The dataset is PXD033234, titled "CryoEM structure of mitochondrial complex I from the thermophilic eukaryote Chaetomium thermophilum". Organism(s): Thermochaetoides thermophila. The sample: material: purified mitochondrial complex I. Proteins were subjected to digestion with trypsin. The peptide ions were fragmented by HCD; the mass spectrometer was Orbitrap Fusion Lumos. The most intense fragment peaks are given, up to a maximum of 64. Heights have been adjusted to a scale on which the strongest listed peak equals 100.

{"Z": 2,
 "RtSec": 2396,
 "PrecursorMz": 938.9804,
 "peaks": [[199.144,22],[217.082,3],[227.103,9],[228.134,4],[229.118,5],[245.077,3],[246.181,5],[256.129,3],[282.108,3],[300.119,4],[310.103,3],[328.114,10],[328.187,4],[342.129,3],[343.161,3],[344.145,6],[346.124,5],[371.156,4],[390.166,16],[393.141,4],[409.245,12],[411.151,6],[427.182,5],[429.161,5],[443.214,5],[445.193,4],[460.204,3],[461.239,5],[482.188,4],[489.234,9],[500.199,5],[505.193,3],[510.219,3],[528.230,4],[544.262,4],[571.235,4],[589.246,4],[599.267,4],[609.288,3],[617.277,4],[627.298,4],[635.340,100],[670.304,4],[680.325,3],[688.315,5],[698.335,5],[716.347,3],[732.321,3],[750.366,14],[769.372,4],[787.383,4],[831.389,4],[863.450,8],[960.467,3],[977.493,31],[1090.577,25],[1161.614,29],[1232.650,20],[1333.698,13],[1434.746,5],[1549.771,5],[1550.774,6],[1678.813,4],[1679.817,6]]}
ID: VVEDTTAAINLDPEYVK (firm)
PTMs: none | Chemical formula: C83H133N19O30 | Precursor error: -0.2 ppm | Bonds covered: 13 of 16 | Protein: Mitochondrial import receptor subunit-like protein (CTHT_0062880, G0SE88) | Residues: 183-199 | Measured neutral mass: 1875.946 Da
Assigned peaks:
| m/z | ion |
|---|---|
| 199.14 | b2 |
| 217.08 | DT internal |
| 227.10 | PE internal |
| 228.13 | IN internal |
| 229.12 | VE internal |
| 245.08 | ED internal |
| 246.18 | y2 |
| 328.11 | EDT-18 internal |
| 328.19 | b3 |
| 342.13 | DPE internal |
| 343.16 | NLD internal |
| 344.15 | VED internal |
| 346.12 | EDT internal |
| 390.17 | PEY internal |
| 409.25 | y3 |
| 443.21 | b4 |
| 445.19 | VEDT internal |
| 489.23 | PEYV internal |
| 505.19 | DPEY internal |
| 544.26 | b5 |
| 627.30 | b6-18 |
| 635.34 | y5 |
| 698.34 | b7-18 |
| 716.35 | b7 |
| 750.37 | y6 |
| 769.37 | b8-18 |
| 787.38 | b8 |
| 863.45 | y7 |
| 960.47 | y8-17 |
| 977.49 | y8 |
| 1090.58 | y9 |
| 1161.61 | y10 |
| 1232.65 | y11 |
| 1333.70 | y12 |
| 1434.75 | y13 |
| 1549.77 | y14 |
| 1550.77 | y14 iso1 |
| 1678.81 | y15 |
| 1679.82 | y15 iso1 |